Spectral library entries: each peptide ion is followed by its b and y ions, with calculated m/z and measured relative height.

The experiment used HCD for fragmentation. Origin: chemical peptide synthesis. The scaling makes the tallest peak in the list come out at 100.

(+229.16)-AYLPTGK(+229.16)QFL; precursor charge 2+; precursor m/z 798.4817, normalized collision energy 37
279.1703 1 y2
301.2073 61 b1
464.2707 100 b2
510.3080 5 y7^2+
566.8500 2 y8^2+
577.3547 65 b3
595.3709 13 b7^2+
659.4002 17 b8^2+
674.4075 2 b4
732.9344 8 b9^2+
764.4868 4 y4
775.4551 5 b5
821.5082 14 y5
832.4766 2 b6
922.5559 6 y6
1019.6087 68 y7
1132.6927 12 y8
1295.7561 8 y9

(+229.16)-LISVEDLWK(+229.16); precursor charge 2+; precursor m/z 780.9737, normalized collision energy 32
343.2543 100 b1
376.2757 62 y1
456.3383 73 b2
543.3704 37 b3
562.3550 42 y2
642.4388 23 b4
675.4391 84 y3
771.4814 29 b5
790.4661 29 y4
886.5083 91 b6
919.5087 41 y5
999.5924 42 b7
1018.5771 20 y6
1105.6091 73 y7
1185.6716 18 b8
1218.6931 60 y8

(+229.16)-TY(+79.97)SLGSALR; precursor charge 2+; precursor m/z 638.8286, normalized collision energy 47
175.1190 100 y1
288.2030 10 y2
331.2179 18 b1
359.2401 8 y3
446.2722 8 y4
503.2936 12 y5
574.2476 10 b2
616.3777 6 y6
661.2796 31 b3
703.4097 8 y7
774.3636 11 b4
831.3851 12 b5
918.4171 6 b6
946.4394 3 y8

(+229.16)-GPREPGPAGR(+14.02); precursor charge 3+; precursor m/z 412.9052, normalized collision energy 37
189.1346 48 y1
207.6266 13 y4^2+
270.6764 51 b3^2+
284.6637 19 y6^2+
287.1917 40 b1
317.1932 17 y3
335.1977 20 b4^2+
412.2348 24 b6^2+
414.2459 41 y4
460.7612 10 b7^2+
471.2674 52 y5
475.7620 11 y9^2+
524.7905 17 b9^2+
568.3202 100 y6
697.3628 13 y7

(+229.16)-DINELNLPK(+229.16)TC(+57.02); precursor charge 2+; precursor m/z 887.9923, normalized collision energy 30
179.0485 2 y1
280.0962 2 y2
345.1971 65 b1
458.2812 29 b2
572.3242 19 b3
637.3541 5 y3
701.3668 35 b4
734.4068 100 y4
748.4479 37 b9^2+
798.9717 28 b10^2+
814.4508 20 b5
847.4909 14 y5
928.4937 29 b6
961.5338 12 y6
1041.5778 26 b7
1074.6179 8 y7
1203.6605 3 y8
1317.7034 4 y9

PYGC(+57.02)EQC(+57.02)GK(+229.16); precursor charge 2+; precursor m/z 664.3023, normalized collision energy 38
261.1234 31 b2
318.1448 27 b3
376.2757 37 y1
433.2972 79 y2
478.1755 20 b4
593.3278 100 y3
721.3864 46 y4
850.4290 40 y5
1010.4597 10 y6
1067.4811 55 y7
1230.5444 13 y8

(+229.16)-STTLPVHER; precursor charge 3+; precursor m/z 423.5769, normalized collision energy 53
175.1190 80 y1
221.1139 10 y3^2+
304.1616 23 y2
317.2022 100 b1
418.2499 76 b2
441.2205 20 y3
483.2845 3 b7^2+
519.2976 27 b3
540.2889 9 y4
632.3817 2 b4
637.3416 5 y5

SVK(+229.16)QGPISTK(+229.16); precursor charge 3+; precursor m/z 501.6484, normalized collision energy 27
187.1077 9 b2
365.2265 15 b5^2+
376.2757 27 y1
387.7498 38 y5^2+
413.7528 8 b6^2+
416.2605 15 y6^2+
470.2949 15 b7^2+
477.3234 31 y2
480.2898 6 y7^2+
513.8109 5 b8^2+
544.3656 25 b3
564.3555 100 y3
658.9188 12 y8^2+
672.4242 26 b4
677.4395 18 y4
729.4457 33 b5
774.4922 31 y5
831.5137 13 y6

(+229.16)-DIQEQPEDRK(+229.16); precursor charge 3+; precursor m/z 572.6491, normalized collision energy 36
266.6920 100 y2^2+
324.2055 63 y3^2+
345.1971 44 b1
376.2757 46 y1
437.2532 32 y5^2+
458.2812 42 b2
501.2825 75 y6^2+
532.3768 15 y2
586.3398 47 b3
629.8331 19 y8^2+
670.8358 15 b9^2+
686.3751 66 y9^2+
715.3824 78 b4
843.4410 58 b5
873.4991 29 y5
1069.5364 22 b7
1184.5632 32 b8

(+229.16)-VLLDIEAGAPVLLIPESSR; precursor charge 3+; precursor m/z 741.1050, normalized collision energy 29
175.1190 5 y1
288.1428 2 y5^2+
329.2386 3 b1
349.1830 4 y3
442.3227 4 b2
555.4067 5 b3
555.8295 16 y10^2+
575.2784 60 y5
670.4337 32 b4
688.3624 29 y6
783.5178 27 b5
801.4465 27 y7
912.5604 19 b6
914.5306 27 y8
983.5975 10 b7
1013.5990 7 y9
1040.6189 24 b8
1110.6517 79 y10
1111.6560 100 b9
1238.7103 8 y12
1307.7772 3 b11
1309.7474 3 y13

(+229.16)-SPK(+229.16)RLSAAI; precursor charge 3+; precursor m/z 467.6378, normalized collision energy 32
132.1019 100 y1
203.1390 72 y2
274.1761 4 y3
317.2022 38 b1
386.2601 49 b3^2+
464.3106 15 b4^2+
542.8557 66 y8^2+
564.3687 4 b6^2+
599.8873 21 b7^2+
635.4058 30 b8^2+

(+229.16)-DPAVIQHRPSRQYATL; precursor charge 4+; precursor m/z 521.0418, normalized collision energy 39
132.1019 17 y1
233.1496 10 y2
345.1971 68 b1
442.2499 41 b2
490.6039 2 y12^3+
495.7821 1 b7^2+
513.2870 100 b3
538.9724 4 b12^3+
546.3015 3 y9^2+
573.8327 3 b8^2+
593.3268 8 b13^3+
612.3555 50 b4
614.8309 20 y10^2+
617.0059 9 b14^3+
650.6884 3 b15^3+
678.8602 51 y11^2+
725.4395 5 b5
735.4022 44 y12^2+
784.9364 12 y13^2+
820.4550 2 y14^2+
853.4981 2 b6
889.4866 1 b13^2+
935.4945 13 y8

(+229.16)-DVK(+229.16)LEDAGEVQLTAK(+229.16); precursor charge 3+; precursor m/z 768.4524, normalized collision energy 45
345.1971 100 b1
376.2757 70 y1
401.2654 17 b3^2+
444.2656 32 b2
447.3128 47 y2
457.8074 11 b4^2+
522.3287 18 b5^2+
548.3605 47 y3
579.8422 94 b6^2+
615.3607 16 b7^2+
643.8715 32 b8^2+
661.4446 19 y4
708.3928 28 b9^2+
757.9269 2 b10^2+
789.5032 5 y5
801.5234 9 b3
821.9562 2 b11^2+
888.5716 5 y6
914.6075 2 b4
1043.6501 4 b5
1145.6727 2 y9
1158.6770 10 b6
1229.7142 2 b7
1286.7356 2 b8
1415.7782 3 b9

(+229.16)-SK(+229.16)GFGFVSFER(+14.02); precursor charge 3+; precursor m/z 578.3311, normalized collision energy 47
189.1346 100 y1
317.2022 13 b1
318.1772 6 y2
337.7337 3 b2^2+
366.2444 5 b3^2+
439.7787 11 b4^2+
465.2456 5 y3
468.2894 43 b5^2+
541.8236 46 b6^2+
552.2776 13 y4
591.3578 13 b7^2+
634.8738 8 b8^2+
651.3461 8 y5
731.4816 1 b3
798.4145 4 y6
855.4359 7 y7
935.5715 3 b5
1002.5043 3 y8
1059.5258 8 y9
1082.6399 2 b6